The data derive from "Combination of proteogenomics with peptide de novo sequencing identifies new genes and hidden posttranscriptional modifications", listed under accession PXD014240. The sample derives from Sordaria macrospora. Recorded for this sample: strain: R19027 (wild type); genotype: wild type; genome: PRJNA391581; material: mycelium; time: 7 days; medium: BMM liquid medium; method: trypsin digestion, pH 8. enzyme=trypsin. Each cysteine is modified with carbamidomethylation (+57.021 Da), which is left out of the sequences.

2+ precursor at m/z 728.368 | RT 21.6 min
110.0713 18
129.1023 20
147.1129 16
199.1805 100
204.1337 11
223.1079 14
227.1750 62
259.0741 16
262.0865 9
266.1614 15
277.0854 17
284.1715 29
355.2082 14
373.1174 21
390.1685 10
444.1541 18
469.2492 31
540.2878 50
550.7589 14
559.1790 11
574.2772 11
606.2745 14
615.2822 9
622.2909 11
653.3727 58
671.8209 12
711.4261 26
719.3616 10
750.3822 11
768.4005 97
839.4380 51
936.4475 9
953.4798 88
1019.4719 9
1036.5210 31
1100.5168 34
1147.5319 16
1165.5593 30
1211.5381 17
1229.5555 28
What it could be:
- LLEM[+15.9949]NADLANAHK | 99%
Formula: C61H102N18O21S; Calculated monoisotopic mass: 1454.7188 Da; Share of listed intensity explained: 86%; Backbone bonds with an ion: 12 of 12; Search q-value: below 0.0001; Source protein: Ubiquitin carboxyl-terminal hydrolase (SMACR_00977, A0A8S8ZP99); Protein positions: 154-166; Protein's organism: Sordaria macrospora; Residues the ladder does not order: none
Peak labels: 110.0713 = H immonium | 129.1023 = y1-H2O | 147.1129 = y1 | 199.1805 = a2 | 227.1750 = b2 | 259.0741 = EM[+15.9949]-H2O internal | 262.0865 = M[+15.9949]N internal | 266.1614 = y2-H2O | 277.0854 = EM[+15.9949] internal | 284.1715 = y2 | 355.2082 = y3 | 390.1685 = LEM[+15.9949] internal | 469.2492 = y4 | 540.2878 = y5 | 550.7589 = y10^2+ | 606.2745 = y11-H2O^2+ | 615.2822 = y11^2+ | 653.3727 = y6 | 671.8209 = y12^2+ | 719.3616 = p-H2O^2+ | 750.3822 = y7-H2O | 768.4005 = y7 | 839.4380 = y8 | 936.4475 = y9-NH3 | 953.4798 = y9 | 1036.5210 = y10-CH4SO | 1100.5168 = y10 | 1165.5593 = y11-CH4SO | 1211.5381 = y11-H2O | 1229.5555 = y11